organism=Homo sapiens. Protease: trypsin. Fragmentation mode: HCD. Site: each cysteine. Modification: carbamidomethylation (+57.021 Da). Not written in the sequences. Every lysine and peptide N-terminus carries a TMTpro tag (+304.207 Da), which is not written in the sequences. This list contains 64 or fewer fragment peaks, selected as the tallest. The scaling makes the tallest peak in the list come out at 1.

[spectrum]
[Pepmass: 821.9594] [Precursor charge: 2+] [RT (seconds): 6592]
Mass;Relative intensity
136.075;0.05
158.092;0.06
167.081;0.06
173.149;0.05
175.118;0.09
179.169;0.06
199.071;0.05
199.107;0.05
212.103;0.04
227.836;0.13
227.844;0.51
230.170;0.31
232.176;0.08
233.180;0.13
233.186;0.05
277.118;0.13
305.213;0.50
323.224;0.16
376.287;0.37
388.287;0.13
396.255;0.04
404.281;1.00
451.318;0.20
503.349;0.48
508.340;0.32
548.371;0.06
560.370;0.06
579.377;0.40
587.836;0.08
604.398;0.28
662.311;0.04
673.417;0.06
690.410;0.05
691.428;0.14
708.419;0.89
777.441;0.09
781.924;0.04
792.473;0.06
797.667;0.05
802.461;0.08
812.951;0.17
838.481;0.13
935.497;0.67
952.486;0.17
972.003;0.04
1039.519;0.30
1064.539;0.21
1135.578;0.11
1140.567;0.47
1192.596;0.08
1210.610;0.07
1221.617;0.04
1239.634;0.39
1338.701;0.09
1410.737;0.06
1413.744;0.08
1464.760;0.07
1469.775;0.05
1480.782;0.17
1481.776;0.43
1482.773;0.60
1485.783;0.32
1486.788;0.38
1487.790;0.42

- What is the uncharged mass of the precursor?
  A neutral mass of 1641.904 Da follows from (m/z − 1.00728) × 2.

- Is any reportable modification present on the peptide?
  Yes, specifically deamidation on N6.

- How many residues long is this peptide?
  Its length is 10 residues.

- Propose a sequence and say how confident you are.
    VVTSEN[+0.9840]EAGK	0.99

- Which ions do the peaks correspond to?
  whole tag 305.213
a1 376.287
b1 404.281
y1 451.318
b2 503.349
y2 508.340
y3 579.377
b3 604.398
b4-18 673.417
y4-18 690.410
b4 691.428
y4 708.419
b5-18 802.461
prec-18^2+ 812.951
b6 935.497
y6 952.486
y7 1039.519
b7 1064.539
b8 1135.578
y8 1140.567
b9 1192.596
y9-18 1221.617
y9 1239.634

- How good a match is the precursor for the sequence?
  The error is -1.7 ppm, given a calculated m/z of 821.9608.

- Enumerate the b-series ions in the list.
  b1, b2, b3, b4, b6, b7, b8 and b9.